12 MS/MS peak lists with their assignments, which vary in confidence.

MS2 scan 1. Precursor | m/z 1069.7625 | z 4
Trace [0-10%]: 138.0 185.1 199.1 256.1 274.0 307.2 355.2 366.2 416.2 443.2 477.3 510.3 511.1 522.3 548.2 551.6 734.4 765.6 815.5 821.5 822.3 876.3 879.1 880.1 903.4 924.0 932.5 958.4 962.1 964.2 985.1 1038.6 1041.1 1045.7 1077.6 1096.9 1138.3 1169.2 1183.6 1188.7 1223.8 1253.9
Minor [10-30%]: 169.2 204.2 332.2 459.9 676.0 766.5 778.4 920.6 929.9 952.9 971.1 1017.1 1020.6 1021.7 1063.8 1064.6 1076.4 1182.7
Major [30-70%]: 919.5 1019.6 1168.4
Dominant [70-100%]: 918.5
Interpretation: not identified
Observed mass: 4275.021 Da

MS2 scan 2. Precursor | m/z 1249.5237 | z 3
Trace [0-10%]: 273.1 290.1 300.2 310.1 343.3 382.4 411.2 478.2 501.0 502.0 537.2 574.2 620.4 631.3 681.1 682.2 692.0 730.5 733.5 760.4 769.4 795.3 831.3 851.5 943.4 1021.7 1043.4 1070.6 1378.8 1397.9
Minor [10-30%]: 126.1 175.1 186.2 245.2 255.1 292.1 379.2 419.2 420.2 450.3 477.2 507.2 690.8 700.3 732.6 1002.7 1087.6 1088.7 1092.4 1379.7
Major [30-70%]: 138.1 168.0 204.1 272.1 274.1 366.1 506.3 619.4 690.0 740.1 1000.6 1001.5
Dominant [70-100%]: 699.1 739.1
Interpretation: unassigned
Observed mass: 3745.549 Da

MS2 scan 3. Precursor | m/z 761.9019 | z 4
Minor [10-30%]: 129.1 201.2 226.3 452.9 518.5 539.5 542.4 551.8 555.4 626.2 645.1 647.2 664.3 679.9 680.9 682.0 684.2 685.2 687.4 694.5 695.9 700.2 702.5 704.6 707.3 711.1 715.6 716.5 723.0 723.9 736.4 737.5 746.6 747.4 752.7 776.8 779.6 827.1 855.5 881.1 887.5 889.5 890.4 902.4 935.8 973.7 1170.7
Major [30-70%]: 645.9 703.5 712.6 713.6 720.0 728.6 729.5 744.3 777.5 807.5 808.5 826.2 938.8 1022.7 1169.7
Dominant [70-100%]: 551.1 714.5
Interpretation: AATAARPPAPPPAPQPPSPTPS(ph)PPRPTLAR, possible, 50%; or AATAARPPAPPPAPQPPSPT(ph)PSPPRPTLAR, unlikely, 25%; or AATAARPPAPPPAPQPPS(ph)PTPSPPRPTLAR, unlikely, 10%; or AATAARPPAPPPAPQPPSPTPSPPRPT(ph)LAR, unlikely, 5%
Observed mass: 3043.578 Da
Assignments (top candidate):
| m/z | ion |
|---|---|
| 826.2 | y15 2+ |
| 551.1 | y15 3+ |
| 938.8 | y17 2+ +PQ |
| 626.2 | y17 3+ |
| 1022.7 | y19 2+ +PA |
| 542.4 | b6 |
| 736.4 | b8 +PP |
| 807.5 | b9 +A |
| 452.9 | b10 2+ +P |
| 1169.7 | b13 +PPA |
| 746.6 | b16 2+ +PQP |
| 539.5 | y5-H2O |
| 226.3 | b3-H2O |
| 714.5 | y20 3+ or y21-H3PO4 3+ |
| 808.5 | b9 M+1 |
| 1170.7 | b13 M+1 |

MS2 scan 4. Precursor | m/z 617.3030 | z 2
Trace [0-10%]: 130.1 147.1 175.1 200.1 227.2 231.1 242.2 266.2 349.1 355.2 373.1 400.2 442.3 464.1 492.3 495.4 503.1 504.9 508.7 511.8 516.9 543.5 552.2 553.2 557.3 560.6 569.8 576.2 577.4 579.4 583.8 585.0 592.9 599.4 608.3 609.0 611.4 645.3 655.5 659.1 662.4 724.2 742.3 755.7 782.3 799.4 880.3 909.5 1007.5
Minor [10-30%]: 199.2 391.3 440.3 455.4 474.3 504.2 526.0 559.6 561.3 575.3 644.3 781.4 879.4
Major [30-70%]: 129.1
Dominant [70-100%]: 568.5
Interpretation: ILKHS(ph)PESSR, confident, 98%
Observed mass: 1232.591 Da
Assignments:
| m/z | ion |
|---|---|
| 175.1 | y1 +R |
| 349.1 | y3 +SS |
| 575.3 | y5 +PE |
| 742.3 | y6 +S(ph) |
| 879.4 | y7 +H |
| 440.3 | y7 2+ |
| 1007.5 | y8 +K |
| 504.2 | y8 2+ |
| 227.2 | b2 +IL |
| 355.2 | b3 +K |
| 492.3 | b4 +H |
| 557.3 | y5-H2O |
| 644.3 | y6-H3PO4 |
| 724.2 | y6-H2O |
| 781.4 | y7-H3PO4 |
| 391.3 | y7-H3PO4 2+ |
| 909.5 | y8-H3PO4 |
| 455.4 | y8-H3PO4 2+ |
| 474.3 | b4-H2O |
| 199.2 | a2 |
| 568.5 | precursor-H3PO4 2+ |
| 608.3 | precursor-H2O 2+ |
| 576.2 | y5 M+1 |
| 645.3 | y6-H3PO4 M+1 |
| 782.3 | y7-H3PO4 M+1 |
| 880.3 | y7 M+1 |

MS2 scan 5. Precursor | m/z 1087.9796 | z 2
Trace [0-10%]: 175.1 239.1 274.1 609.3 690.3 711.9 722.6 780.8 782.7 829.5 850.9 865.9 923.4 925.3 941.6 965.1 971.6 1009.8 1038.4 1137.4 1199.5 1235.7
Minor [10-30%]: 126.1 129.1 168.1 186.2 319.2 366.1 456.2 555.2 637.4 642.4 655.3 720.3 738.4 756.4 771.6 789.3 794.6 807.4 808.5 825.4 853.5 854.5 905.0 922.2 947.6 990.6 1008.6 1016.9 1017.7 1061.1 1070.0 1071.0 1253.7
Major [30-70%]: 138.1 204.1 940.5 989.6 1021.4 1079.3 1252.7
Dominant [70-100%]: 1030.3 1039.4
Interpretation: ESLSTHTS(ph)PSQSPNSVHGSR, likely, 65%; or ESLSTHT(ph)SPSQSPNSVHGSR, unlikely, 25%
Observed mass: 2173.945 Da
Assignments (top candidate):
| m/z | ion |
|---|---|
| 175.1 | y1 +R |
| 319.2 | y3 +GS |
| 456.2 | y4 +H |
| 555.2 | y5 +V |
| 642.4 | y6 +S |
| 853.5 | y8 +PN |
| 940.5 | y9 +S |
| 1252.7 | y12 +PSQ |
| 829.5 | y15 2+ +HTS(ph) |
| 655.3 | b6 |
| 711.9 | y14-H3PO4 2+ |
| 637.4 | b6-H2O |
| 825.4 | b8-H3PO4 |
| 1137.4 | b11-H3PO4 |
| 738.4 | b7-H2O or y7-H2O |
| 756.4 | y7 or b7 |
| 1039.4 | precursor-H3PO4 2+ |
| 1079.3 | precursor-H2O 2+ |
| 854.5 | y8 M+1 |
| 941.6 | y9 M+1 |
| 1253.7 | y12 M+1 |

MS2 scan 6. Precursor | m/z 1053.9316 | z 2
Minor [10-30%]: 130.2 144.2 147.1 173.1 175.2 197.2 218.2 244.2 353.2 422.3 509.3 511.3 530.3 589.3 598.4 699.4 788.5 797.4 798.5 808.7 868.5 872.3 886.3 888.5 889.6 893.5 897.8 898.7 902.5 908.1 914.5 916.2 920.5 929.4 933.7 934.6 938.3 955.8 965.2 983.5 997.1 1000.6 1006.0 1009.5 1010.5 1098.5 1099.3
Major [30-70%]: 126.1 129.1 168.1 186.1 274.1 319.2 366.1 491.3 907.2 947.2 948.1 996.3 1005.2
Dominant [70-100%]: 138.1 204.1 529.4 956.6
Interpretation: KSHS(ph)S(ph)PSLNPDTS(ph)PITAK, unlikely, 35%; or KSHSS(ph)PS(ph)LNPDTS(ph)PITAK, unlikely, 25%; or KSHS(ph)SPS(ph)LNPDTS(ph)PITAK, unlikely, 20%; or KS(ph)HSSPS(ph)LNPDTS(ph)PITAK, unlikely, 5%
Observed mass: 2105.849 Da
Assignments (top candidate):
| m/z | ion |
|---|---|
| 147.1 | y1 +K |
| 218.2 | y2 +A |
| 319.2 | y3 +T |
| 529.4 | y5 +PI |
| 797.4 | y7 +TS(ph) |
| 1009.5 | y9 +PD |
| 353.2 | b3 +KSH |
| 1098.5 | b9 |
| 129.1 | y1-H2O |
| 511.3 | y5-H2O |
| 598.4 | y6-H3PO4 |
| 699.4 | y7-H3PO4 |
| 422.3 | b4-H3PO4 |
| 589.3 | b5-H3PO4 |
| 886.3 | b8-H3PO4 |
| 1000.6 | b9-H3PO4 |
| 1005.2 | precursor-H3PO4 2+ |
| 530.3 | y5 M+1 |
| 1010.5 | y9 M+1 |
| 1099.3 | b9 M+1 |

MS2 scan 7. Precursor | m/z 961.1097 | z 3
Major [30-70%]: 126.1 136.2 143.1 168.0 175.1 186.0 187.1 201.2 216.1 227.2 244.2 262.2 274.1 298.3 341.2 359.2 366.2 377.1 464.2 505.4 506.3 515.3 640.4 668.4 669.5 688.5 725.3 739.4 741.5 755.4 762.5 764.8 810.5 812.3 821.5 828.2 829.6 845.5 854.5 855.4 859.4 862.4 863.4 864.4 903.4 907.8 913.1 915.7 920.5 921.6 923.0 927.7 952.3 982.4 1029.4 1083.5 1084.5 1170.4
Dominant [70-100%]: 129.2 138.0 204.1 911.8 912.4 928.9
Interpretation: TTSKPLISVT(ph)AQSSTESTQDAYQDSR, possible, 40%; or TTSKPLISVTAQS(ph)STESTQDAYQDSR, unlikely, 25%; or TTSKPLISVTAQSS(ph)TESTQDAYQDSR, unlikely, 20%; or TTSKPLISVTAQSST(ph)ESTQDAYQDSR, unlikely, 10%
Observed mass: 2880.307 Da
Assignments (top candidate):
| m/z | ion |
|---|---|
| 175.1 | y1 +R |
| 262.2 | y2 +S |
| 377.1 | y3 +D |
| 505.4 | y4 +Q |
| 668.4 | y5 +Y |
| 739.4 | y6 +A |
| 854.5 | y7 +D |
| 982.4 | y8 +Q |
| 1083.5 | y9 +T |
| 515.3 | b5 |
| 741.5 | b7 or b14 2+ |
| 928.9 | precursor-H3PO4 3+ |
| 136.2 | Imm-Y |
| 855.4 | y7 M+1 |

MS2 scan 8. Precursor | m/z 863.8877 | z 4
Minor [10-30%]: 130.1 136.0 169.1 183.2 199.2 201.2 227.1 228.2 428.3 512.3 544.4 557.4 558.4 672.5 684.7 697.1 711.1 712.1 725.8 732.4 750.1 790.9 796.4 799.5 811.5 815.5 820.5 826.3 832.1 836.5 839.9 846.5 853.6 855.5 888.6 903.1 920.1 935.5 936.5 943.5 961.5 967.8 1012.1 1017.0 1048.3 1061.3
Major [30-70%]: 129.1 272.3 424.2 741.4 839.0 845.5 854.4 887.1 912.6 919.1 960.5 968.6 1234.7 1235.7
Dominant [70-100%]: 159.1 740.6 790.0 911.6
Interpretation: KVPVPEGLDLDAWINEPLS(ph)DSES(ph)EDERPR, possible, 50%; or KVPVPEGLDLDAWINEPLSDS(ph)ES(ph)EDERPR, unlikely, 25%; or KVPVPEGLDLDAWINEPLS(ph)DS(ph)ESEDERPR, unlikely, 20%
Observed mass: 3451.522 Da
Assignments (top candidate):
| m/z | ion |
|---|---|
| 272.3 | y2 +PR |
| 428.3 | y3 +R |
| 557.4 | y4 +E |
| 672.5 | y5 +D |
| 968.6 | y7 +S(ph)E |
| 960.5 | y15 2+ |
| 1017.0 | y16 2+ +I |
| 740.6 | y17 3+ +W |
| 228.2 | b2 +KV |
| 424.2 | b4 +PV |
| 820.5 | b8 |
| 935.5 | b9 +D |
| 1234.7 | b12 +LDA |
| 711.1 | b13 2+ +W |
| 790.0 | y13-H3PO4 2+ |
| 854.4 | y14-H3PO4 2+ |
| 911.6 | y15-H3PO4 2+ |
| 815.5 | b15-H2O 2+ |
| 159.1 | Imm-W |
| 1235.7 | b12 M+1 |

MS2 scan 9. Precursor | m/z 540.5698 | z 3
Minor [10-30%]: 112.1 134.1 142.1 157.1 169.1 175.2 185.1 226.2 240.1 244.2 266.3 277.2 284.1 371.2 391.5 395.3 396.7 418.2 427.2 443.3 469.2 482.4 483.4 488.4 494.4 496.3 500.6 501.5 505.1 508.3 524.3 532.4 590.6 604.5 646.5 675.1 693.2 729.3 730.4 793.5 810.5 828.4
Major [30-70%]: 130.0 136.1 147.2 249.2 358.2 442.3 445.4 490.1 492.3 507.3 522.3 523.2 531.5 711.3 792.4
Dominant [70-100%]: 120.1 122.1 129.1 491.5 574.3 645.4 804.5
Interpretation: KDS(ph)GSSSVFAESPGGK, possible, 45%; or KDSGS(ph)SSVFAESPGGK, unlikely, 30%; or KDSGSS(ph)SVFAESPGGK, unlikely, 20%
Observed mass: 1618.688 Da
Assignments (top candidate):
| m/z | ion |
|---|---|
| 147.2 | y1 +K |
| 358.2 | y4 +PGG |
| 445.4 | y5 +S |
| 574.3 | y6 +E |
| 645.4 | y7 +A |
| 792.4 | y8 +F |
| 396.7 | y8 2+ |
| 490.1 | y10 2+ +SV |
| 729.3 | b7 |
| 828.4 | b8 +V |
| 488.4 | b9 2+ +F |
| 157.1 | b3-H3PO4 2+ |
| 711.3 | b7-H2O |
| 120.1 | Imm-F |
| 646.5 | y7 M+1 |
| 793.5 | y8 M+1 |

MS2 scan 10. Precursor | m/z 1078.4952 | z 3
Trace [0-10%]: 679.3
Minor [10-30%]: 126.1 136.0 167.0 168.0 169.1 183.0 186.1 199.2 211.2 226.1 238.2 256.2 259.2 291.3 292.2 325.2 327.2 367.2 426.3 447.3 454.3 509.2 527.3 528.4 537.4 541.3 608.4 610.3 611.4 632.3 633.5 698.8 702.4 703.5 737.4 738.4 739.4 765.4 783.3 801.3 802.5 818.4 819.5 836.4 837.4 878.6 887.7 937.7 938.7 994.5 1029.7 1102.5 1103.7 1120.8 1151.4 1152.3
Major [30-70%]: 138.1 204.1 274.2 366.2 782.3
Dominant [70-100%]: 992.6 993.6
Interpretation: not identified
Observed mass: 3232.464 Da

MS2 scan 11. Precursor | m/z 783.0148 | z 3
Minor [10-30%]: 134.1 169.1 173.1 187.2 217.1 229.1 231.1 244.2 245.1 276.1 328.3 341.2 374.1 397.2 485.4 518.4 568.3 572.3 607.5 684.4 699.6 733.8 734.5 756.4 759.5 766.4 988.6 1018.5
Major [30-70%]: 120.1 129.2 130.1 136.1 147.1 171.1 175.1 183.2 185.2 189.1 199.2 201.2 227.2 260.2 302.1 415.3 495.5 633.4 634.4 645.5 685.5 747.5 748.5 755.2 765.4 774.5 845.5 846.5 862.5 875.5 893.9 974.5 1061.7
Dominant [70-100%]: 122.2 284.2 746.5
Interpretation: TSLITEEEDS(ph)TSEVLDEELK, possible, 50%; or TSLITEEEDST(ph)SEVLDEELK, unlikely, 35%; or TSLITEEEDSTS(ph)EVLDEELK, unlikely, 10%
Observed mass: 2346.023 Da
Assignments (top candidate):
| m/z | ion |
|---|---|
| 147.1 | y1 +K |
| 260.2 | y2 +L |
| 518.4 | y4 +EE |
| 633.4 | y5 +D |
| 746.5 | y6 +L |
| 845.5 | y7 +V |
| 974.5 | y8 +E |
| 1061.7 | y9 +S |
| 189.1 | b2 +TS |
| 302.1 | b3 +L |
| 415.3 | b4 +I |
| 645.5 | b6 +TE |
| 774.5 | b7 +E |
| 1018.5 | b9 +ED |
| 129.2 | y1-H2O |
| 397.2 | b4-H2O |
| 634.4 | y5 M+1 |
| 747.5 | y6 M+1 |
| 846.5 | y7 M+1 |

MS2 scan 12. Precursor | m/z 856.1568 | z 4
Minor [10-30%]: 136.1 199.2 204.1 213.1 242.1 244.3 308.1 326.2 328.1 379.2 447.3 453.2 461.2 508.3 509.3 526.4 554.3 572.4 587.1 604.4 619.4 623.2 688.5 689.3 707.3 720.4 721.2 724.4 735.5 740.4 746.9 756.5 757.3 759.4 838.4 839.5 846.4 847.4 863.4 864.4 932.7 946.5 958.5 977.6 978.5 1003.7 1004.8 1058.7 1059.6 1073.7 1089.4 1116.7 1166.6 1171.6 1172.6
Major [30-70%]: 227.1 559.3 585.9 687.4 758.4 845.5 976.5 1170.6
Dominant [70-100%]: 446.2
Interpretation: LQYDVEDIITPEPETS(ph)PPFPDLSAQLPSSR, likely, 80%; or LQYDVEDIITPEPET(ph)SPPFPDLSAQLPSSR, unlikely, 10%; or LQYDVEDIIT(ph)PEPETSPPFPDLSAQLPSSR, unlikely, 5%
Observed mass: 3420.598 Da
Assignments (top candidate):
| m/z | ion |
|---|---|
| 446.2 | y4 |
| 559.3 | y5 +L |
| 687.4 | y6 +Q |
| 758.4 | y7 +A |
| 845.5 | y8 +S |
| 1073.7 | y10 +DL |
| 1170.6 | y11 +P |
| 585.9 | y11 2+ |
| 756.5 | y14 2+ +PPF |
| 1003.7 | y18 2+ |
| 1116.7 | y20 2+ +PE |
| 242.1 | b2 +LQ |
| 619.4 | b5 +YDV |
| 863.4 | b7 +ED |
| 976.5 | b8 +I |
| 740.4 | y7-H2O |
| 720.4 | a6 |
| 958.5 | y9 or b8-H2O |
| 136.1 | Imm-Y |
| 447.3 | y4 M+1 |
| 688.5 | y6 M+1 |
| 864.4 | b7 M+1 |
| 977.6 | b8 M+1 |
| 1171.6 | y11 M+1 |

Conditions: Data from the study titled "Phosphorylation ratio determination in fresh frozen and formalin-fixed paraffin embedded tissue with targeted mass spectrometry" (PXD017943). The sample material stems from Homo sapiens. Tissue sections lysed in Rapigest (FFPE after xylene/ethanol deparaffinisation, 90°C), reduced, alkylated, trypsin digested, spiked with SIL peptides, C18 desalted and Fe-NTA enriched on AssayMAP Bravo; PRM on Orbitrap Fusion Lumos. Source instrument: Orbitrap Fusion Lumos. Fragment m/z values are accurate only to about 0.5.